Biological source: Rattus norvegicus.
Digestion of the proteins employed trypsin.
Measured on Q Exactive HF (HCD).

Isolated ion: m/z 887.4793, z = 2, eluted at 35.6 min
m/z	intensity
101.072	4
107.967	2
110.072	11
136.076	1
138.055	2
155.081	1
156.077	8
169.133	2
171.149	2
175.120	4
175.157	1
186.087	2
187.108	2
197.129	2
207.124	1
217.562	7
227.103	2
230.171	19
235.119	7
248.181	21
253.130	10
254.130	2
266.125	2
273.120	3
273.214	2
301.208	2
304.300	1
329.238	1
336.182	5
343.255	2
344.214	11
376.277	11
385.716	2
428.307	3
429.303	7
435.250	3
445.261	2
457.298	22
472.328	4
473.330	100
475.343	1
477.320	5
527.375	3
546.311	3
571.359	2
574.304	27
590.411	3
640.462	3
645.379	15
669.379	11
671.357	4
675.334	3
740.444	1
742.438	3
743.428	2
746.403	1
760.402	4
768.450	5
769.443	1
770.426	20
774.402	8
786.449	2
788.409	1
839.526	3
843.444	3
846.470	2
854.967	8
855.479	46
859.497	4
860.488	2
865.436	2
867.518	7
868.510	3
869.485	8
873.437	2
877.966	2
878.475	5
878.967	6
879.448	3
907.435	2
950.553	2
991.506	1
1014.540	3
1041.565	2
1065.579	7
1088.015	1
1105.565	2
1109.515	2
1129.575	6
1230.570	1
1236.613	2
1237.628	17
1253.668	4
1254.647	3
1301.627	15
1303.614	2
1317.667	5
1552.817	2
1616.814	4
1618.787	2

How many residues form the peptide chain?
A total of 12 residues.

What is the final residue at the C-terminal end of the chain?
K, that is, lysine.

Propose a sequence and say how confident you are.
[TMT6plex]-NLPDVVM[Oxidation]N[Deamidated]GDPK[TMT6plex]
Match confidence: 0.99
Also possible: none in contention

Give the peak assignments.
tag ion at 230.171, b1 at 344.214, y1 at 376.277, a2 at 429.303, b2 at 457.298, y2 at 473.330, y4 at 645.379, b4 at 669.379, y5 at 760.402, b5 at 768.450, a6 at 839.526, y6-CH4SO at 843.444, precursor-CH4SO^2+ at 855.479, b6 at 867.518, precursor-H2O^2+ at 878.475, precursor-NH3^2+ at 878.967, y6 at 907.435, b7-CH4SO at 950.553, b7 at 1014.540, b8-CH4SO at 1065.579, y8 at 1105.565, b8 at 1129.575, b10-CH4SO at 1237.628, y10-CH4SO at 1253.668, b10 at 1301.627, y10 at 1317.667

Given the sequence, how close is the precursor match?
That is an error of +3.2 ppm, since the calculated m/z is 887.4765.

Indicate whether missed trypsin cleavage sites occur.
No, none.